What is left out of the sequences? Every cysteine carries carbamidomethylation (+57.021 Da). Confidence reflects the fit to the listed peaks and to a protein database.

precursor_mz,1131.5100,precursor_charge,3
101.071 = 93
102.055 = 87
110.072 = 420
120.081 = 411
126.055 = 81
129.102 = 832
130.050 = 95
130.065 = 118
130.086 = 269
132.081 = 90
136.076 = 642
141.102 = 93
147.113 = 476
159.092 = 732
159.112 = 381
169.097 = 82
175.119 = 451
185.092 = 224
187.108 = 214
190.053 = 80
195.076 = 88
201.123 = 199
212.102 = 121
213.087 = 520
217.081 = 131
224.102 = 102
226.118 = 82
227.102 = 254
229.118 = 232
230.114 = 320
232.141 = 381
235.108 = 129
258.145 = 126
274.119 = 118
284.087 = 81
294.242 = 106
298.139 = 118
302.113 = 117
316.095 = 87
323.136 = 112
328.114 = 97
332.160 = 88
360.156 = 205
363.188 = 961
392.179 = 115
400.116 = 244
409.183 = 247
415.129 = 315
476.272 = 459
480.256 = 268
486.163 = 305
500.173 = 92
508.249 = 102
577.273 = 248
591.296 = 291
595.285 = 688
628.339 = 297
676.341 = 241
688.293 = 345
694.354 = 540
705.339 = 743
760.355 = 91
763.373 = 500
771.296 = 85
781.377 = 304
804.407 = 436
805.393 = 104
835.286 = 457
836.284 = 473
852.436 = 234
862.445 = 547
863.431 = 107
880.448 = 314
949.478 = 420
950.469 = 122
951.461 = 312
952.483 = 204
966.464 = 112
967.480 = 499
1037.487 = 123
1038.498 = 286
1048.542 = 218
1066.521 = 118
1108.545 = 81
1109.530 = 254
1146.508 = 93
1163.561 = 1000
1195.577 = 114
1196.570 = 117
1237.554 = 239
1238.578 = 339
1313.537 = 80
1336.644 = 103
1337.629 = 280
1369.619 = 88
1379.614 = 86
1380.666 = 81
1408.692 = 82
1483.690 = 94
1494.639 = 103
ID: SVVGHDVSVSVETQGDDWDTDPDFVNDISEK selected as M+1 (high, 90%)
Calculated monoisotopic mass: 3390.5012 Da
Share of listed intensity explained: 65%
Measured neutral mass: 3391.508 Da (M+1 peak)
Assignments:
y1	147.113
y3	363.188
y4	476.272
y5	591.296
y6	705.339
y7	804.407
y8	951.461
y9	1066.521
y10	1163.561
y12	1379.614
y13	1494.639
b2	187.108
b5	480.256
b6	595.285
b7	694.354
b8	781.377
b9	880.448
b10	967.480
b12	1195.577
y1-H2O	129.102
y1-NH3	130.086
y2-H2O	258.145
b2-H2O	169.097
b6-H2O	577.273
b7-H2O	676.341
b8-H2O	763.373
b9-H2O	862.445
b10-H2O	949.478
b11-H2O	1048.542
a2	159.112
internal DP-CO	185.092
internal IS	201.123
internal TQ-H2O	212.102
internal DP	213.087
internal DT	217.081
internal VE	229.118
internal TQ	230.114
internal DW-CO	274.119
internal DW	302.113
internal DPD	328.114
internal PDF	360.156
internal VGHD	409.183
internal PDFVND	688.293
immonium Q	101.071
immonium E	102.055
immonium H	110.072
immonium F	120.081
immonium W	159.092
b12 isotope	1196.570

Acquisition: Origin (species): Homo sapiens. Conditions of this sample: material: peripheral blood mononuclear cells; treatment: untreated control; extract: nuclear proteins; method: Q Exactive LC-MS/MS. Digest: trypsin. Acquired with HCD fragmentation.